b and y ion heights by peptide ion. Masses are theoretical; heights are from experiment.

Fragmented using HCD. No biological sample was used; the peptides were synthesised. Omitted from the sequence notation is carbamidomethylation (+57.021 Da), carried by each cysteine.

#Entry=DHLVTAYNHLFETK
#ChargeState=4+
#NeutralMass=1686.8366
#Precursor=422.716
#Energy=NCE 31
• [147.113] 65 (y1)
• [248.160] 60 (y2)
• [253.093] 85 (b2)
• [262.639] 2 (y4++)
• [366.177] 100 (b3)
• [387.711] 22 (y6++)
• [400.701] 89 (b7++)
• [444.732] 45 (y7++)
• [465.246] 37 (b4)
• [524.271] 18 (y4)
• [526.251] 79 (b9++)
• [526.264] 79 (y8++)
• [561.783] 53 (y9++)
• [566.293] 5 (b5)
• [637.356] 12 (y5)
• [774.414] 13 (y6)
• [888.457] 5 (y7)

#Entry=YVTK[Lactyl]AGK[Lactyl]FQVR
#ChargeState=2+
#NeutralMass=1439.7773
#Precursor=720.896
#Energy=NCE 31
• [175.119] 33 (y1)
• [263.139] 38 (b2)
• [274.187] 11 (y2)
• [364.187] 6 (b3)
• [402.246] 10 (y3)
• [539.306] 11 (y8++)
• [549.314] 22 (y4)
• [564.303] 4 (b4)
• [589.830] 10 (y9++)
• [635.340] 4 (b5)
• [639.364] 1 (y10++)
• [692.361] 1 (b6)
• [749.430] 8 (y5)
• [806.452] 82 (y6)
• [877.489] 100 (y7)
• [892.477] 1 (b7)
• [1039.546] 1 (b8)
• [1077.605] 23 (y8)
• [1167.604] 1 (b9)
• [1178.653] 54 (y9)
• [1277.721] 3 (y10)

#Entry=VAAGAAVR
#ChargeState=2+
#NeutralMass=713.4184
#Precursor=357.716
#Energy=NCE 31
• [171.113] 6 (b2)
• [175.119] 100 (y1)
• [208.634] 1 (y4++)
• [242.150] 4 (b3)
• [274.187] 2 (y2)
• [299.171] 1 (b4)
• [345.224] 5 (y3)
• [370.208] 3 (b5)
• [416.262] 3 (y4)
• [441.246] 1 (b6)
• [473.283] 21 (y5)
• [544.320] 10 (y6)
• [615.357] 3 (y7)

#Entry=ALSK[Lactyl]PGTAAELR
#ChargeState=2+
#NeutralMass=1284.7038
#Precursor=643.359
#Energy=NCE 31
• [175.119] 7 (y1)
• [185.128] 14 (b2)
• [272.160] 5 (b3)
• [288.203] 5 (y2)
• [359.198] 1 (y7++)
• [407.725] 7 (y8++)
• [417.246] 1 (y3)
• [435.240] 1 (b9++)
• [488.283] 2 (y4)
• [507.783] 3 (y9++)
• [559.320] 3 (y5)
• [569.329] 1 (b5)
• [660.367] 3 (y6)
• [717.389] 4 (y7)
• [727.398] 1 (b7)
• [814.442] 100 (y8)
• [1014.558] 2 (y9)
• [1101.590] 9 (y10)

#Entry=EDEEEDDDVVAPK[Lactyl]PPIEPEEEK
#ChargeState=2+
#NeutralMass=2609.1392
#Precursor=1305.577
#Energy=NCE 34
• [245.077] 13 (b2)
• [374.119] 12 (b3)
• [503.162] 9 (b4)
• [631.293] 52 (y5)
• [760.336] 15 (y6)
• [970.473] 15 (y8)
• [1067.526] 100 (y9)
• [1435.731] 12 (y12)

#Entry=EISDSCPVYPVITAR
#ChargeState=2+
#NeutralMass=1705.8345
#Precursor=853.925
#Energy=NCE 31
• [175.119] 20 (y1)
• [243.134] 10 (b2)
• [246.156] 2 (y2)
• [330.166] 12 (b3)
• [347.204] 18 (y3)
• [410.240] 1 (y7++)
• [460.288] 2 (y4)
• [508.300] 5 (y9++)
• [559.356] 2 (y5)
• [588.316] 2 (y10++)
• [656.409] 34 (y6)
• [692.256] 1 (b6)
• [789.403] 3 (y14++)
• [819.472] 40 (y7)
• [888.377] 2 (b8)
• [918.541] 1 (y8)
• [1015.594] 100 (y9)
• [1051.440] 1 (b9)
• [1175.624] 14 (y10)
• [1247.561] 1 (b11)
• [1262.656] 5 (y11)
• [1360.645] 2 (b12)
• [1377.683] 8 (y12)
• [1464.715] 4 (y13)

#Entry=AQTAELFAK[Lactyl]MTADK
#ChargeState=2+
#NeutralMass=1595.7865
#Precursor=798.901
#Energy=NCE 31
• [147.113] 25 (y1)
• [200.103] 100 (b2)
• [262.140] 33 (y2)
• [301.151] 33 (b3)
• [333.177] 14 (y3)
• [372.188] 17 (b4)
• [434.225] 39 (y4)
• [492.247] 3 (y8++)
• [501.230] 10 (b5)
• [548.789] 2 (y9++)
• [565.265] 46 (y5)
• [614.314] 7 (b6)
• [632.816] 2 (b11++)
• [761.383] 7 (b7)
• [765.381] 30 (y6)
• [832.420] 3 (b8)
• [836.418] 24 (y7)
• [983.487] 62 (y8)
• [1032.536] 3 (b9)
• [1096.571] 38 (y9)
• [1225.613] 24 (y10)
• [1296.650] 25 (y11)
• [1397.698] 28 (y12)

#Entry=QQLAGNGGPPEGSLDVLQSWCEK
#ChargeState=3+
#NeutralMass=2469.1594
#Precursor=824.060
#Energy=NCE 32
• [147.113] 39 (y1)
• [257.124] 20 (b2)
• [276.155] 26 (y2)
• [311.636] 3 (y4++)
• [370.208] 19 (b3)
• [436.186] 75 (y3)
• [441.246] 8 (b4)
• [498.267] 13 (b5)
• [525.258] 5 (y8++)
• [612.310] 7 (b6)
• [622.265] 40 (y4)
• [669.331] 5 (b7)
• [709.297] 100 (y5)
• [711.340] 13 (y12++)
• [726.353] 51 (b8)
• [823.406] 21 (b9)
• [837.356] 33 (y6)
• [872.914] 36 (y15++)
• [901.425] 2 (y16++)
• [920.458] 8 (b10)
• [929.936] 2 (y17++)
• [950.440] 56 (y7)
• [1049.501] 44 (b11)
• [1049.508] 44 (y8)
• [1106.522] 6 (b12)
• [1107.528] 1 (y21++)
• [1164.535] 41 (y9)
• [1277.620] 11 (y10)
• [1306.639] 5 (b14)
• [1364.651] 6 (y11)
• [1421.666] 22 (b15)
• [1421.673] 22 (y12)
• [1520.734] 4 (b16)
• [1647.768] 9 (y14)

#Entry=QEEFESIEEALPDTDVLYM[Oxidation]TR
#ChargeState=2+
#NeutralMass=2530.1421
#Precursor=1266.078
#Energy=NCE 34
• [175.119] 33 (y1)
• [258.108] 27 (b2)
• [276.167] 8 (y2)
• [387.151] 37 (b3)
• [423.202] 9 (y3)
• [534.219] 7 (b4)
• [586.265] 12 (y4)
• [663.262] 11 (b5)
• [699.349] 8 (y5)
• [750.294] 8 (b6)
• [798.418] 18 (y6)
• [913.445] 6 (y7)
• [1014.492] 21 (y8)
• [1226.572] 100 (y10)
• [1339.656] 18 (y11)
• [1410.693] 15 (y12)
• [1539.736] 8 (y13)
• [1668.779] 11 (y14)